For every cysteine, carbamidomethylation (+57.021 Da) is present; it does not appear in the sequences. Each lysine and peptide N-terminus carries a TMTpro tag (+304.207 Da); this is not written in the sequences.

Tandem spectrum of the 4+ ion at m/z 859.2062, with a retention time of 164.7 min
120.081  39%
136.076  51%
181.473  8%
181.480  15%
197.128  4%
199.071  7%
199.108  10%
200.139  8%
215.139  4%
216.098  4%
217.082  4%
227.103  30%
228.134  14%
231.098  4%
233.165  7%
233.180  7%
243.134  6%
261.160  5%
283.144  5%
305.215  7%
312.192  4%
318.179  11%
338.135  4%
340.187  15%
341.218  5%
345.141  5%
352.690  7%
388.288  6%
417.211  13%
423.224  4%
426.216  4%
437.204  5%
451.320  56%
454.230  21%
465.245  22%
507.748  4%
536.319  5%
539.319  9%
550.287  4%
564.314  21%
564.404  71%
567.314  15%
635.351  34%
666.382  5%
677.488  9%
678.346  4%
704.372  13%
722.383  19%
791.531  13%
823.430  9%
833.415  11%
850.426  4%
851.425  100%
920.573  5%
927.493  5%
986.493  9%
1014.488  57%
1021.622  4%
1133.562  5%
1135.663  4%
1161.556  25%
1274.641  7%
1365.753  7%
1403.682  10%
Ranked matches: {"CVASEYFLEPEINLVTENTENILK": 0.99}
Formula: C141[13C]14H247N31[15N]4O49S; Explained intensity: 86%; Neutral mass: 3432.796 Da; Order not shown by the fragments: P10-V15, T16-E17
Fragment annotation:
120.081  39% = imm(F)
136.076  51% = imm(Y)
181.473  8% = ?
181.480  15% = ?
197.128  4% = ?
199.071  7% = int. SE-H2O
199.108  10% = int. EP-CO
200.139  8% = int. IN-CO
215.139  4% = int. LE-CO
216.098  4% = int. NT
217.082  4% = int. SE
227.103  30% = int. EP
228.134  14% = int. IN
231.098  4% = int. TE
233.165  7% = int. FL-CO
233.180  7% = ?
243.134  6% = int. LE
261.160  5% = int. FL
283.144  5% = ?
305.215  7% = cleaved tag
312.192  4% = ?
318.179  11% = ?
338.135  4% = ?
340.187  15% = int. LEP
341.218  5% = int. INL
345.141  5% = int. TEN
352.690  7% = ?
388.288  6% = ?
417.211  13% = ?
423.224  4% = ?
426.216  4% = ?
437.204  5% = ?
451.320  56% = y1
454.230  21% = int. PEIN
465.245  22% = b1
507.748  4% = ?
536.319  5% = a2
539.319  9% = ?
550.287  4% = ?
564.314  21% = b2
564.404  71% = y2
567.314  15% = int. PEINL
635.351  34% = b3
666.382  5% = int. PEINLV
677.488  9% = y3
678.346  4% = ?
704.372  13% = b4-H2O
722.383  19% = b4
791.531  13% = y4
823.430  9% = a5
833.415  11% = b5-H2O
850.426  4% = ?
851.425  100% = b5
920.573  5% = y5
927.493  5% = ?
986.493  9% = a6
1014.488  57% = b6
1021.622  4% = y6
1133.562  5% = a7
1135.663  4% = y7
1161.556  25% = b7
1274.641  7% = b8
1365.753  7% = y9
1403.682  10% = b9

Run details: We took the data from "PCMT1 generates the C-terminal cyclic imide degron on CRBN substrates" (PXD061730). Organisms in this study: Homo sapiens and Mus musculus. Conditions of this sample: run type: fraction series; material: hippocampus; tmt channels: wild type and Crbn knockout mice (4 each); fraction: 7. Digested with trypsin. The spectra come from Orbitrap Eclipse, and fragmentation was by HCD.